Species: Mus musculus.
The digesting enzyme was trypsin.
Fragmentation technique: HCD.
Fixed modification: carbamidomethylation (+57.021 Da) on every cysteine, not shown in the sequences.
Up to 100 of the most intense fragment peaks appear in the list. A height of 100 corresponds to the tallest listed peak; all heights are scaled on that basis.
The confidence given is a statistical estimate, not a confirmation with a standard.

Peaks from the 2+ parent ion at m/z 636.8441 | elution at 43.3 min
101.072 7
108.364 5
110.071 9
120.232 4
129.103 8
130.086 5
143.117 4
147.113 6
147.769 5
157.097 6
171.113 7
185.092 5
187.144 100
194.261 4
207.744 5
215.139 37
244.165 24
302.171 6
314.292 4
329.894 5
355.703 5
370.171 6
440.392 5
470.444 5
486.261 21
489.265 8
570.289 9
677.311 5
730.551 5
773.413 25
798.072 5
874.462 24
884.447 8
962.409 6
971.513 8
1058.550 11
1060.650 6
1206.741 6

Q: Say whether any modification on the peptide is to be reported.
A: No reportable modification.

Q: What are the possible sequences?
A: TLSPTGNISSAPK
Probability: 0.99

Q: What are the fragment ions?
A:
ion	m/z
y1-H2O	129.103
y1-NH3	130.086
y1	147.113
internal SP-CO	157.097
internal SP	185.092
a2	187.144
b2	215.139
y2	244.165
b3	302.171
internal PTGN	370.171
y10 2+	486.261
y5	489.265
internal PTGNIS	570.289
y8	773.413
y9	874.462
y10	971.513
y11	1058.550

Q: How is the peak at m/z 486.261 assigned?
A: m/z 486.261 is identified as y10 2+, representing the last 10 residues (PTGNISSAPK), charge 2+.

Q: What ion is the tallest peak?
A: The peak at m/z 187.144 is a2: the first 2 residues (TL), charge 1+, minus CO.

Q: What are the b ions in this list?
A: b2 and b3.